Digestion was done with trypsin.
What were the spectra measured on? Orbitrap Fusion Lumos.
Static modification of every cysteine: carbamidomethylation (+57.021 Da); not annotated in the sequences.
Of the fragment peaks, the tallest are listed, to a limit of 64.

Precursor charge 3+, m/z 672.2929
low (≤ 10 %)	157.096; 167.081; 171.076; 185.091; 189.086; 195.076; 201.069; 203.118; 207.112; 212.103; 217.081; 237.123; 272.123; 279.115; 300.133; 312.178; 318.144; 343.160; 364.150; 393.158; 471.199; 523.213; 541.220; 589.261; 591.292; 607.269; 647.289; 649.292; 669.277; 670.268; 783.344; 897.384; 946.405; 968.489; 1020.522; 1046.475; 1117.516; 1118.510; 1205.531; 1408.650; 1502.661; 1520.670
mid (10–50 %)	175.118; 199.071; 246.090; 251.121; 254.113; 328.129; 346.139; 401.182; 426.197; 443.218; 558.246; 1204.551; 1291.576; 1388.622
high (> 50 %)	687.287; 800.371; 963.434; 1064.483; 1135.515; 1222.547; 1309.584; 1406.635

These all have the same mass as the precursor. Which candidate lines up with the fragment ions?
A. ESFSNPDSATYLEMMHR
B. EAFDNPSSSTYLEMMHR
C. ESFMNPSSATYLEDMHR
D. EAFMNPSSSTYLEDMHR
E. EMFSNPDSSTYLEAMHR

C fits best.

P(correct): 99%
Identified fragments: {"int(PS-CO)": 157.096, "int(PS-H2O)": 167.081, "y1": 175.118, "int(PS)": 185.091, "a2": 189.086, "b2-H2O": 199.071, "int(NP)": 212.103, "b2": 217.081, "int(MN)": 246.090, "int(FM-CO)": 251.121, "int(PSS-H2O)": 254.113, "int(PSS)": 272.123, "int(FM)": 279.115, "y2": 312.178, "int(PSSA)": 343.160, "b3-H2O": 346.139, "b3": 364.150, "int(FMN)": 393.158, "y3": 443.218, "y4-NH3": 541.220, "y4": 558.246, "int(PSSATY)": 607.269, "y5-H2O": 669.277, "y5": 687.287, "y6-NH3": 783.344, "y6": 800.371, "y7-NH3": 946.405, "y7": 963.434, "y8-H2O": 1046.475, "y8": 1064.483, "y9-H2O": 1117.516, "y9-H2O iso1": 1118.510, "y9": 1135.515, "y10-H2O": 1204.551, "y10-NH3": 1205.531, "y10": 1222.547, "y11-H2O": 1291.576, "y11": 1309.584, "y12-H2O": 1388.622, "y12": 1406.635, "y13-H2O": 1502.661, "y13": 1520.670}